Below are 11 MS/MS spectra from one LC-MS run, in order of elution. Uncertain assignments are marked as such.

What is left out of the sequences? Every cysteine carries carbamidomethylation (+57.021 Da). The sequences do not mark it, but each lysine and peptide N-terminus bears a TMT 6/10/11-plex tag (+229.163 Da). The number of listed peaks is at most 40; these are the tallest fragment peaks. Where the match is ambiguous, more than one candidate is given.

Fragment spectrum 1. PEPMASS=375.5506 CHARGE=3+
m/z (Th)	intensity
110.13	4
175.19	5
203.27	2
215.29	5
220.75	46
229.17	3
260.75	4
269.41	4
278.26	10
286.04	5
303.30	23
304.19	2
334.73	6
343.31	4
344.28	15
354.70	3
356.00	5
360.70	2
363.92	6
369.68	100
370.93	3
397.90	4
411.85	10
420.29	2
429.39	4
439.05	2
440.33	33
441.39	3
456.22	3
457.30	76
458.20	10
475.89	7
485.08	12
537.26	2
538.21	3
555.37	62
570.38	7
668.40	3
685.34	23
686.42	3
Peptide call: NLLDHQR
How sure: 50%
Alternative assignments: NILDHQR - 50%
I/L variants: identical fragment masses.
Peak assignments (best match):
ion	m/z
y1	175.19
y2	303.30
y3	440.33
y3^2	220.75
y4	555.37
y4^2	278.26
y5	668.40
b1	344.28
b2	457.30
b3	570.38
b4	685.34
b4^2	343.31
b5^2	411.85
b6^2	475.89
y4-H2O	537.26
a2	429.39
precursor-H2O^3	369.68
imm H	110.13
y3 13C	441.39
b2 13C	458.20
b4 13C	686.42

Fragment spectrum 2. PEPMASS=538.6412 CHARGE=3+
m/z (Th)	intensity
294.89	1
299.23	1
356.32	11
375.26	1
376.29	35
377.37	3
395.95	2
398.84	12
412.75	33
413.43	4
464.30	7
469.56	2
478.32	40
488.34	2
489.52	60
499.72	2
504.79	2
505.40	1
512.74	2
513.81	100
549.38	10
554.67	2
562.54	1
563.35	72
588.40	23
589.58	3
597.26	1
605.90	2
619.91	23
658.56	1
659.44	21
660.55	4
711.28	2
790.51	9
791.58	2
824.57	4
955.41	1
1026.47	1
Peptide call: DHDNIMAVIK
How sure: 99%
Formula: C65[13C]8H122N16[15N]2O20S | Monoisotopic mass: 1612.9013 Da
Peak assignments:
ion	m/z
y1	376.29
y2	489.52
y3	588.40
y4	659.44
y5	790.51
y5^2	395.95
b3	597.26
b4^2	356.32
b5	824.57
b5^2	412.75
b6^2	478.32
b7	1026.47
b7^2	513.81
b8^2	563.35
b9^2	619.91
b2-H2O	464.30
y1 13C	377.37
y3 13C	589.58
y4 13C	660.55
y5 13C	791.58

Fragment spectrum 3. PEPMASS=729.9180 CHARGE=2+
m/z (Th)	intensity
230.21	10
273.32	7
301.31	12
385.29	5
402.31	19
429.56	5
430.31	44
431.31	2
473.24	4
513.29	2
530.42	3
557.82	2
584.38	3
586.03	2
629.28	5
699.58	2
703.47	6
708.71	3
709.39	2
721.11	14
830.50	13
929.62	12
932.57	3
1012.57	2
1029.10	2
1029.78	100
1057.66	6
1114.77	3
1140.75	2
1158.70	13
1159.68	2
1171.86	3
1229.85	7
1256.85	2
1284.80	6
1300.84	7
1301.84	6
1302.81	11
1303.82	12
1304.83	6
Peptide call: AEPGFVVQGGLR
How sure: 99%
Formula: C63[13C]4H108N17[15N]O18 | Monoisotopic mass: 1457.8194 Da
Peak assignments:
ion	m/z
y5	530.42
y9	932.57
y10	1029.78
y11	1158.70
b1	301.31
b2	430.31
b4	584.38
b6	830.50
b7	929.62
b8	1057.66
b9	1114.77
b10	1171.86
b11	1284.80
y4-NH3	385.29
y5-NH3	513.29
y11-H2O	1140.75
a1	273.32
a5	703.47
y4 or a2	402.31
precursor-H2O^2	721.11
b2 13C	431.31
y11 13C	1159.68

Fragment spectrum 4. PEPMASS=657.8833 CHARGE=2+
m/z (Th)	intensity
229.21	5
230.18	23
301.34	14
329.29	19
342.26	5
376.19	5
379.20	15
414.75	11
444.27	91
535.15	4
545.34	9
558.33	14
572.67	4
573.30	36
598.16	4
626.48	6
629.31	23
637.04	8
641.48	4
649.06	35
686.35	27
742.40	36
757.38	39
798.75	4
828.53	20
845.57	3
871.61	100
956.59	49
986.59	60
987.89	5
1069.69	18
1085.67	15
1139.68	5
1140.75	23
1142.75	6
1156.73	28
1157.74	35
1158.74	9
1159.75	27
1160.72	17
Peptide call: VDEIAAQIAR
How sure: 99%
Formula: C54[13C]4H100N15[15N]O18 | Monoisotopic mass: 1313.7506 Da
Peak assignments:
ion	m/z
y5	558.33
y6	629.31
y7	742.40
y8	871.61
y9	986.59
b1	329.29
b2	444.27
b3	573.30
b4	686.35
b5	757.38
b6	828.53
b7	956.59
b8	1069.69
b9	1140.75
y2-NH3	229.21
y3-NH3	342.26
a1	301.34
a3	545.34
precursor-H2O^2	649.06

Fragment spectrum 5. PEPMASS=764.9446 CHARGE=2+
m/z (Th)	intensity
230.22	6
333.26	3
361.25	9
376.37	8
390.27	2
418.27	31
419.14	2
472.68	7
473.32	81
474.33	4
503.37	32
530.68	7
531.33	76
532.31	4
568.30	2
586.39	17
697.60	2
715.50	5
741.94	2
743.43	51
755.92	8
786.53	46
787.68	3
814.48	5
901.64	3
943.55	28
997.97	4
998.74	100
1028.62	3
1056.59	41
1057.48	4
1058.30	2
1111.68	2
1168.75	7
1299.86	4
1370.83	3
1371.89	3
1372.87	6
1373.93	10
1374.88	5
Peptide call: MGIPDAEIPK
How sure: 99%
Formula: C63[13C]8H119N13[15N]2O19S | Monoisotopic mass: 1527.8736 Da
Peak assignments:
ion	m/z
y1	376.37
y2	473.32
y3	586.39
y4	715.50
y5	786.53
y6	901.64
y7	998.74
y8	1111.68
y9	1168.75
b1	361.25
b2	418.27
b3	531.33
b5	743.43
b6	814.48
b7	943.55
b8	1056.59
a1	333.26
a2	390.27
a3	503.37
a8	1028.62
precursor-H2O^2	755.92
b2 13C	419.14
y2 13C	474.33
b3 13C	532.31
y5 13C	787.68
b8 13C	1057.48

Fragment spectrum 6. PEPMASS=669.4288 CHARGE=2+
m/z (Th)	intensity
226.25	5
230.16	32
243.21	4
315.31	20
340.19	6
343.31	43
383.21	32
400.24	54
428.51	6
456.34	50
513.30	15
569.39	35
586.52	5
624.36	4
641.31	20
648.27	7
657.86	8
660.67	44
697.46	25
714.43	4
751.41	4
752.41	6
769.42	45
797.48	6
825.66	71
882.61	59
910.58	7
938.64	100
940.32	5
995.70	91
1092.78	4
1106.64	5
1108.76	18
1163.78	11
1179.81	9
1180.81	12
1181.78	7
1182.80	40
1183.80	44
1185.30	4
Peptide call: LLLQQIPGAR
How sure: 99%
Formula: C58[13C]4H109N16[15N]O15 | Monoisotopic mass: 1336.8394 Da
Peak assignments:
ion	m/z
y4	400.24
y5	513.30
y6	641.31
y7	769.42
y8	882.61
y9	995.70
b1	343.31
b2	456.34
b3	569.39
b4	697.46
b5	825.66
b6	938.64
b8	1092.78
b9	1163.78
y4-NH3	383.21
y6-NH3	624.36
y7-H2O	751.41
y7-NH3	752.41
a1	315.31
a5	797.48
a6	910.58
precursor-H2O^2	660.67

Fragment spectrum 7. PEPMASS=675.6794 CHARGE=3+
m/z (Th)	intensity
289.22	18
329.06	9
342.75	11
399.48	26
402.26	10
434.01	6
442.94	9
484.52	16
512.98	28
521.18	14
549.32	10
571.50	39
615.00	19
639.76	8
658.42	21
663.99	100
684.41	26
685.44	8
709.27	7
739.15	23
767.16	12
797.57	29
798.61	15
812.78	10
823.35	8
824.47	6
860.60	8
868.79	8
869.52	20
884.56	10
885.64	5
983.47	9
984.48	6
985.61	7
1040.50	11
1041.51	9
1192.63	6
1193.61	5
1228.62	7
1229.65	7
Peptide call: VQNILSTGCNCFINR
How sure: 99%
Formula: C82[13C]4H142N25[15N]O26S2 | Monoisotopic mass: 2024.0135 Da
Peak assignments:
ion	m/z
y2	289.22
y3	402.26
y4	549.32
y5	709.27
y6	823.35
y7	983.47
y8	1040.50
y9^2	571.50
y10	1228.62
y10^2	615.00
b4	684.41
b4^2	342.75
b5	797.57
b5^2	399.48
b6	884.56
b6^2	442.94
b7	985.61
b11^2	739.15
b12^2	812.78
b13^2	868.79
b7-H2O^2	484.52
b8-H2O^2	512.98
b4 13C	685.44
b5 13C	798.61
b6 13C	885.64
y7 13C	984.48
y8 13C	1041.51
y10 13C	1229.65

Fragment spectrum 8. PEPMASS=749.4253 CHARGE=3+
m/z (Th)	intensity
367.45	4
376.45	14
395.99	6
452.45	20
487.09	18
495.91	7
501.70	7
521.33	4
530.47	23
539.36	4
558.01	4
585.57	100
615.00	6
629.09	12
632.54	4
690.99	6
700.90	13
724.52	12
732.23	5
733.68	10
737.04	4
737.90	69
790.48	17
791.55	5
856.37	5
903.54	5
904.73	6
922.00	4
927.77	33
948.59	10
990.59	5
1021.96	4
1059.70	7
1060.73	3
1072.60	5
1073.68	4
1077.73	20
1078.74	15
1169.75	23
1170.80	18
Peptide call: TAALFGLSSPPATITALETR
How sure: 90%
Formula: C98[13C]4H169N24[15N]O31 | Monoisotopic mass: 2245.2521 Da
Peak assignments:
ion	m/z
y8	904.73
y10	1072.60
y11	1169.75
y11^2	585.57
y12^2	629.09
b5	733.68
b6	790.48
b7	903.54
b7^2	452.45
b8	990.59
b9	1077.73
b9-H2O	1059.70
b6 13C	791.55
b9-H2O 13C	1060.73
y10 13C	1073.68
b9 13C	1078.74
y11 13C	1170.80

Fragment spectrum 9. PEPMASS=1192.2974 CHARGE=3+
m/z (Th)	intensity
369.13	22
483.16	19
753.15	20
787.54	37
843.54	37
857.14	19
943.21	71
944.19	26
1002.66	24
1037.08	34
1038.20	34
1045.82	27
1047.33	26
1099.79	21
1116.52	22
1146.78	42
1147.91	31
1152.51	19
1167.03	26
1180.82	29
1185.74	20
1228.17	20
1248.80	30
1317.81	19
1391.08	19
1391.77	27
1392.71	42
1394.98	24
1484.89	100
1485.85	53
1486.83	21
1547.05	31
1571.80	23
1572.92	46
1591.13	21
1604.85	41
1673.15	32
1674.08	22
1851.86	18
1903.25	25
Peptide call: VETDLPYVTGSPTLTVTSPTTPYTLEVNPPR
How sure: 90%
Formula: C158[13C]4H257N36[15N]O53 | Monoisotopic mass: 3573.8657 Da
Peak assignments:
ion	m/z
y3	369.13
y4	483.16
y10	1185.74
y13	1484.89
y14	1571.80
y15	1673.15
y26^2	1394.98
b5	787.54
b8	1146.78
b11	1391.77
b16	1903.25
b17^2	1002.66
b27^2	1547.05
b16-H2O^2	943.21
b18-H2O^2	1037.08
b8 13C	1147.91
y13 13C	1485.85
y15 13C	1674.08

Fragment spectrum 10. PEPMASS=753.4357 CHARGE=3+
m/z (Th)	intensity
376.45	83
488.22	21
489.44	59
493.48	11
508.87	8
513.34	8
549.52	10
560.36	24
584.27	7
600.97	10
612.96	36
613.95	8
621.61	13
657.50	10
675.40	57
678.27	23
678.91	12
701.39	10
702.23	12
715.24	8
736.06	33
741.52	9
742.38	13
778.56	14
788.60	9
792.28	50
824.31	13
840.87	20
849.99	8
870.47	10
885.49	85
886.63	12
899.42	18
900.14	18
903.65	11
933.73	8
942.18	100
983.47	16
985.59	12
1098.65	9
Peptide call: VAILDEIDSGLDIDALK
How sure: 99%
Formula: C95[13C]8H174N20[15N]2O33 | Monoisotopic mass: 2257.2823 Da
Peak assignments:
ion	m/z
y1	376.45
y2	489.44
y3	560.36
y4	675.40
y5	788.60
y6	903.65
y7^2	508.87
b3	513.34
b5	741.52
b6	870.47
b7	983.47
b8	1098.65
b11^2	678.27
b12^2	736.06
b13^2	792.28
b14^2	849.99
b15^2	885.49
b16^2	942.18
y4-H2O	657.50
b9-H2O^2	584.27
b10-H2O^2	612.96

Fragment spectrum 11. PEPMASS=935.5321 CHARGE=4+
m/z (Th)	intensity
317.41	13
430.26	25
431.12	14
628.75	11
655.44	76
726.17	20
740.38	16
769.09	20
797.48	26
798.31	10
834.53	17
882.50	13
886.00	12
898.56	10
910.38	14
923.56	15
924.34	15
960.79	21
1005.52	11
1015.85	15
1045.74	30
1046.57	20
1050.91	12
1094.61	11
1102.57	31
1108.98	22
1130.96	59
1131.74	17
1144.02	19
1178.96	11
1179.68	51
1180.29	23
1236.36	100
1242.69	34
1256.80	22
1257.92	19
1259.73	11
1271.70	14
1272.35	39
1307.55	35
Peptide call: LLQYSPDPLPLGSPLVVALGGPGASSLLAAPTAPNR
How sure: 90%
Formula: C168[13C]4H281N42[15N]O49 | Monoisotopic mass: 3738.0923 Da
Peak assignments:
ion	m/z
y6	655.44
y8	797.48
y16^2	740.38
y17^2	769.09
y24^2	1108.98
y27^2	1242.69
b5	834.53
b9	1256.80
b18^2	1045.74
b19^2	1102.57
b20^2	1130.96
b23^2	1236.36
b24^2	1271.70
y12-H2O	1179.68
y20^2 or y9	910.38
y8 13C	798.31
b9 13C	1257.92

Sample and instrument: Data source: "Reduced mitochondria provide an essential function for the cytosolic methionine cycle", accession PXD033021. The specimen is from Paratrimastix pyriformis. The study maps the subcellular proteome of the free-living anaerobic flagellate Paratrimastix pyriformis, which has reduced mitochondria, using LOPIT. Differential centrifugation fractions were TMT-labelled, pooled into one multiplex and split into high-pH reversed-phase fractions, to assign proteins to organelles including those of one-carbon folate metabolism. Sample details: material: cells; tmt channels: differential centrifugation subcellular fractions (LOPIT). The proteins underwent trypsin digestion. Spectra were recorded on Orbitrap Fusion using CID fragmentation. The fragment scans are low resolution (about ±0.5 m/z).